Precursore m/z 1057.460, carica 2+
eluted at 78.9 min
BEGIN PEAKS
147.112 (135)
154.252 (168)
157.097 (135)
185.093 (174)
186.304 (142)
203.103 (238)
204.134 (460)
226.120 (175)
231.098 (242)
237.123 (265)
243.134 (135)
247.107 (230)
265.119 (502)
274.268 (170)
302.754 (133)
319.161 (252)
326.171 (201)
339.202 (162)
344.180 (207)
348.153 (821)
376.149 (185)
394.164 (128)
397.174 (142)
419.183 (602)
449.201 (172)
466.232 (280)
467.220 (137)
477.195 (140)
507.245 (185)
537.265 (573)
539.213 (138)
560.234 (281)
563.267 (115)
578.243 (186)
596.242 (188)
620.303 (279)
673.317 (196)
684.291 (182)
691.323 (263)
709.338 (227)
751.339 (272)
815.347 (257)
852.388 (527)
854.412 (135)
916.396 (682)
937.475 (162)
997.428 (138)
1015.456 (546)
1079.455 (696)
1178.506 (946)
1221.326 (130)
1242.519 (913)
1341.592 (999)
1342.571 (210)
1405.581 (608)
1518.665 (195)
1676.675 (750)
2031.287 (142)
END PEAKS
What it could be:
1. TTYTELYYYTMM[Oxidation]AFDGK [0.90]
2. TTYTELYYYTM[Oxidation]MAFDGK [0.10]
Positional isomers that this scan does not fully resolve.
Chemical formula: C97H136N18O31S2
Matched intensity: 64%
Cleavages seen: 14 of 16
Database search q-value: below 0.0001
Peak assignments (best match): 147.112 -> y1; 185.093 -> b2-H2O; 203.103 -> b2; 204.134 -> y2; 231.098 -> int TE; 237.123 -> int TY-CO; 243.134 -> int EL; 247.107 -> int TY-H2O; 265.119 -> int TY; 319.161 -> y3; 326.171 -> int TEL-H2O; 344.180 -> int TEL; 348.153 -> b3-H2O; 376.149 -> int YTE-H2O; 394.164 -> int YTE; 449.201 -> b4-H2O; 466.232 -> y4; 467.220 -> b4; 507.245 -> int YTEL; 537.265 -> y5; 578.243 -> b5-H2O; 620.303 -> y6-CH4SO; 684.291 -> y6; 691.323 -> b6-H2O; 709.338 -> b6; 751.339 -> y7-CH4SO; 815.347 -> y7; 852.388 -> y8-CH4SO; 916.396 -> y8; 1015.456 -> y9-CH4SO; 1079.455 -> y9; 1242.519 -> y10; 1405.581 -> y11; 1518.665 -> y12

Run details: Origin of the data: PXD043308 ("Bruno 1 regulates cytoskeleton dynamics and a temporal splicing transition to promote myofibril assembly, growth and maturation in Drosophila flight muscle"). The sample was obtained from Drosophila melanogaster. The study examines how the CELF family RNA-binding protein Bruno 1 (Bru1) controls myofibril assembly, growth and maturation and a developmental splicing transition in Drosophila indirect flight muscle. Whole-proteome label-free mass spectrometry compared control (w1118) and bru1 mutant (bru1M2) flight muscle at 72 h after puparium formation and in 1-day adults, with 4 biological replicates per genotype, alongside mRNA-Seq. Sample details: material: flight muscle. Enzyme used for proteolysis: trypsin. Acquisition: HCD on Q Exactive HF.